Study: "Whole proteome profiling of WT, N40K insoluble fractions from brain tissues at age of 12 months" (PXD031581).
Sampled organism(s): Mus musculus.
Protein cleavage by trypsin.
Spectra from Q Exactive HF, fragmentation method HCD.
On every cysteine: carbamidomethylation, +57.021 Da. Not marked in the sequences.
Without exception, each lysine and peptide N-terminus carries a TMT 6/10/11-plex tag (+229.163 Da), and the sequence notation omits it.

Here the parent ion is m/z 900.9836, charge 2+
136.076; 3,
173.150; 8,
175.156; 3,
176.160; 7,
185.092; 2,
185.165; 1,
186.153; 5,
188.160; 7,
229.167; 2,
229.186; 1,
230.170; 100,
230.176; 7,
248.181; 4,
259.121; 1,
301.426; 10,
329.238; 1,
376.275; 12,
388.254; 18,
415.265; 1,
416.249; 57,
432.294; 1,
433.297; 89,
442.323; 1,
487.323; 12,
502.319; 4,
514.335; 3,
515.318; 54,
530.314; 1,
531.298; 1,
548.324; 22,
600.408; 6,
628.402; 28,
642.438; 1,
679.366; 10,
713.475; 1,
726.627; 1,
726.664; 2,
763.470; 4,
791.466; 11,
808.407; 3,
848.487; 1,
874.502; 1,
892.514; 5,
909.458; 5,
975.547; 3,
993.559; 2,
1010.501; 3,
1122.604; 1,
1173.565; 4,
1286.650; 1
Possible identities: {"WVIYTTEMN(+0.98)GK": 0.99}
PTMs: deamidation on N9; Formula: C77[13C]8H131N15[15N]2O23S; Explained intensity: 85%; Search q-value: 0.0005; From protein: NADH dehydrogenase [ubiquinone] 1 alpha subcomplex subunit 12 (Ndufa12, Q7TMF3); Position in protein: 61-71; Taxon: Mus musculus
Annotated peaks:
- y1+, 376.275
- y2+, 433.297
- y3+, 548.324
- y4+, 679.366
- y5+, 808.407
- y6+, 909.458
- y7+, 1010.501
- y8+, 1173.565
- y9+, 1286.650
- b1+, 416.249
- b2+, 515.318
- b3+, 628.402
- b4+, 791.466
- b5+, 892.514
- b6+, 993.559
- b7+, 1122.604
- y3-H2O+, 530.314
- y3-NH3+, 531.298
- b5-H2O+, 874.502
- b6-H2O+, 975.547
- a1+, 388.254
- a2+, 487.323
- a3+, 600.408
- a4+, 763.470
- immonium Y, 136.076
- tag ion, 230.170